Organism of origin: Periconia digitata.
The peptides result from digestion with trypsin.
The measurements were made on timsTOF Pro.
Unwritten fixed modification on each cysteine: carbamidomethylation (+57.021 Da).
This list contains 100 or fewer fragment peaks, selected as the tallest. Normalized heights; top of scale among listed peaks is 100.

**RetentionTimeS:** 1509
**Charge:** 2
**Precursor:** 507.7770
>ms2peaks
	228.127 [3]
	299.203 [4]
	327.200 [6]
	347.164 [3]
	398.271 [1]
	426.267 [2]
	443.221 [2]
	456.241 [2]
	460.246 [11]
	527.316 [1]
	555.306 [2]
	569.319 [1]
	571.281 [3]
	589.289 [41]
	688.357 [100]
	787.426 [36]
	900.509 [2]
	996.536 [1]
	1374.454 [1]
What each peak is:
y3+	347.16
y4+	460.25
y5+	589.29
y6+	688.36
y7+	787.43
y8+	900.51
b4+	327.20
b5+	426.27
b6+	555.31
y4-NH3+	443.22
y5-H2O+	571.28
a4+	299.20
a5+	398.27
a6+	527.32
Top candidate: GGLVVEIGDR
How sure: secure
PTMs: none | Formula: C43H75N13O15 | Matched intensity: 96% | Bonds covered: 6 of 9 | Species: Periconia digitata | Stretches of unproven order: G8-R10